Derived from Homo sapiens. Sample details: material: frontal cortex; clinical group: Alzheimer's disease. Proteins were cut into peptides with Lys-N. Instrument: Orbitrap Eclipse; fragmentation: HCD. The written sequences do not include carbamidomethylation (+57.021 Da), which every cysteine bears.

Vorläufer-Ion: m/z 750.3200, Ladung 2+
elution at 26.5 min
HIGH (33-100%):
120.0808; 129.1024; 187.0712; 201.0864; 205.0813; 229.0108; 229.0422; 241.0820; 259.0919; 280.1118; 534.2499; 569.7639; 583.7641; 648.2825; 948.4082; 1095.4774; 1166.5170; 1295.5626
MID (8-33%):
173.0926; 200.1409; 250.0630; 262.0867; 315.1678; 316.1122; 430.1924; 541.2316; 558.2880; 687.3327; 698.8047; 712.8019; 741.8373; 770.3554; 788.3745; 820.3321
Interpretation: KADDKETCFAEEG (firm)
Mods: only the fixed ones | Elemental formula: C61H94N16O26S | Calculated monoisotopic mass: 1498.6246 Da | Mass error: +0.6 ppm | Share of listed intensity explained: 65% | Protein's organism: Homo sapiens | Order not fixed by the main ion series: K1-A2
Explained peaks: {"187.07": "y2-H2O", "1166.52": "b10", "241.08": "int(EE-H2O)", "120.08": "immonium F", "1095.48": "b9", "648.28": "b11++", "205.08": "y2", "1295.56": "b11", "583.76": "b10++", "948.41": "b8", "201.09": "int(AE)", "259.09": "int(EE)", "315.17": "b3", "316.11": "y3-H2O", "173.09": "int(AE-CO)", "430.19": "b4", "712.80": "b12++", "770.36": "b7-H2O", "788.37": "b7", "262.09": "int(TC)", "687.33": "b6", "558.29": "b5", "200.14": "b2"}